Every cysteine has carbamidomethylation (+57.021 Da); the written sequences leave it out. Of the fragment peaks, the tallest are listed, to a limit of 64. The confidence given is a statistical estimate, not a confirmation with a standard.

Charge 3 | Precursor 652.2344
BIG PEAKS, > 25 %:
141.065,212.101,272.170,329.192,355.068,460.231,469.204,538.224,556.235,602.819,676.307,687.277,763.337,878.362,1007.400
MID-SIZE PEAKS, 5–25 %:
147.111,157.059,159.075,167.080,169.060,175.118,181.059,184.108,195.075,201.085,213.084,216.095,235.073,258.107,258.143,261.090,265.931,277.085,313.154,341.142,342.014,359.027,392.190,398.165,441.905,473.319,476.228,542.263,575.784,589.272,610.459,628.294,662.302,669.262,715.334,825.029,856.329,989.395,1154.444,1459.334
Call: AS[+79.9663]AEGASM[+15.9949]M[+15.9949]EDSSEMGPR (good); ASAEGAS[+79.9663]M[+15.9949]M[+15.9949]EDSSEMGPR (speculative)
The site of the modification is ambiguous.
Modified residues: phosphorylation on S2, oxidation on M8 and oxidation on M9
Formula: C70H116N21O36PS3
Theoretical neutral mass: 1953.6792 Da
Mass error: +1.1 ppm
Neutral mass: 1953.681 Da
Peak labels (first sequence): 175.12 is y1+, 272.17 is y2+, 329.19 is y3+, 460.23 is y4+, 589.27 is y5+, 676.31 is y6+, 763.34 is y7+, 878.36 is y8+, 1007.40 is y9+, 1154.44 is y10+, 989.40 is y9-H2O+, 141.07 is b2-H3PO4+, 212.10 is b3-H3PO4+, 341.14 is b4-H3PO4+, 398.17 is b5-H3PO4+, 469.20 is b6-H3PO4+, 556.24 is b7-H3PO4+, 159.08 is int(AS), 201.09 is int(AE), 216.10 is int(GAS), 235.07 is int(SM[+15.9949]), 258.11 is int(AEG), 261.09 is int(EM), 277.09 is int(M[+15.9949]E)

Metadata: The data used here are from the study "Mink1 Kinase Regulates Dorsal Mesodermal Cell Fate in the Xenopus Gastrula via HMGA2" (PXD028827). The biological material was derived from Xenopus tropicalis. Sample conditions: material: whole embryo lysate, soluble fraction; genotype: wild type; treatment: uninjected control; time: stage 10. The peptides were measured on LTQ Orbitrap Elite.